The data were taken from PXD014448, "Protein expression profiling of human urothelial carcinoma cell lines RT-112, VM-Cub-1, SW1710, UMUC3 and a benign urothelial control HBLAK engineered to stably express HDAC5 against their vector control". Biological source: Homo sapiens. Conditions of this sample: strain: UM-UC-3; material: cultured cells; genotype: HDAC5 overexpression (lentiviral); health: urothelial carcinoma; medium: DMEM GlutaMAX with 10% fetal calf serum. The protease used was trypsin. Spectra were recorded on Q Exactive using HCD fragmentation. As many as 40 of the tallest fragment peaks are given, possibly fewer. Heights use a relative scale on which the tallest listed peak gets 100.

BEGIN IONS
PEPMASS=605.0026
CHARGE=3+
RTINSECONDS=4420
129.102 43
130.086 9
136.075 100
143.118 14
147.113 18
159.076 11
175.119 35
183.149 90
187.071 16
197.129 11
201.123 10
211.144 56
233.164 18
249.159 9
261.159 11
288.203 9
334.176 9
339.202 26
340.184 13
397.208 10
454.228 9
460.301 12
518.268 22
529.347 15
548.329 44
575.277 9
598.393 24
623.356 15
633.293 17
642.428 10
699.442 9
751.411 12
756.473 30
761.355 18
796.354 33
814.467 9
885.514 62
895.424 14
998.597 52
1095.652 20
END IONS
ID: KFIAYQFTDTPLQIK (90%)
Precursor error: +2.1 ppm
Explained intensity: 28%
Backbone bonds with an ion: 6 of 14
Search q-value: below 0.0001
Measured neutral mass: 1811.986 Da
Fragment ions:
y1-H2O+	129.102
y1-NH3+	130.086
immonium Y	136.075
y1+	147.113
PLQ internal	339.202
y5+	598.393
b5+	623.356
y6+	699.442
b6+	751.411
y7+	814.467
Likely interfering peptide: YGPIADVSIVYDQQSR/3 at m/z 604.30, with y1+ 175.119, y4+ 518.268, y5+ 633.293, y6+ 796.354, y7+ 895.424